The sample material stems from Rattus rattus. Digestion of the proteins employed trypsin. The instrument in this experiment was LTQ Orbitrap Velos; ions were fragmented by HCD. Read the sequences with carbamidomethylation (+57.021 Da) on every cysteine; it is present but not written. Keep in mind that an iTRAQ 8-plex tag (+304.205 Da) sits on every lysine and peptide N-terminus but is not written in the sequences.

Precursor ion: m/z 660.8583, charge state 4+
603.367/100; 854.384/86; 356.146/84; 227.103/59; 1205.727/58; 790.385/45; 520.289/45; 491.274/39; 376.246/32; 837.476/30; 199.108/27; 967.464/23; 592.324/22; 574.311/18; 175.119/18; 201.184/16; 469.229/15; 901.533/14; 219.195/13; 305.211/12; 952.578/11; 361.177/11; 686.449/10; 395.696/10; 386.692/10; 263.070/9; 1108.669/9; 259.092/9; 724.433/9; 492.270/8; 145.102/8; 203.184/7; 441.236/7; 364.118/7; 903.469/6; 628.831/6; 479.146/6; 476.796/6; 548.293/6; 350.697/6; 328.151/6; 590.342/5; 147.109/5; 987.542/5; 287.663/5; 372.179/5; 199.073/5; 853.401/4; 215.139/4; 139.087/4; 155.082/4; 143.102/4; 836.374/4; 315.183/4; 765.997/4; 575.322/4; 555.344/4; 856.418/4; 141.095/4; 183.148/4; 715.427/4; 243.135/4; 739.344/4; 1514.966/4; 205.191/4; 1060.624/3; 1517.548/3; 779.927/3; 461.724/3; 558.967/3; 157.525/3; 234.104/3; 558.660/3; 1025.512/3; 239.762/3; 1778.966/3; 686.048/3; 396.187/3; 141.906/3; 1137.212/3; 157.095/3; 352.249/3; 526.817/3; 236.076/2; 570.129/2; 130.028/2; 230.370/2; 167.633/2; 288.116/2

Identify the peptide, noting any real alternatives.
- ADTM[Oxidation]DLPEELPGVKPFTR	99%

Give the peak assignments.
y8(2+) at 603.367 | b5 at 854.384 | int PEE at 356.146 | int PE at 227.103 | y8 at 1205.727 | b5-64 at 790.385 | y4 at 520.289 | b2 at 491.274 | b1 at 376.246 | y12(2+) at 837.476 | int PE-28 at 199.108 | b6 at 967.464 | b3 at 592.324 | b3-18 at 574.311 | y1 at 175.119 | int LPEE at 469.229 | tag ion at 305.211 | y5 at 952.578 | int PGVK at 686.449 | int M[Oxidation]D at 263.070 | y7 at 1108.669 | int EE at 259.092 | y10(2+) at 724.433 | b2+i at 492.270 | int DTM[Oxidation] at 364.118 | b6-64 at 903.469 | int DTM[Oxidation]D at 479.146 | y5(2+) at 476.796 | int EEL at 372.179 | int EL-28 at 215.139 | int PG at 155.082 | b5-18 at 836.374 | b3-18+i at 575.322 | y10-18(2+) at 715.427 | int EL at 243.135 | b4 at 739.344 | y11-18(2+) at 779.927 | y12(3+) at 558.660 | int GV at 157.095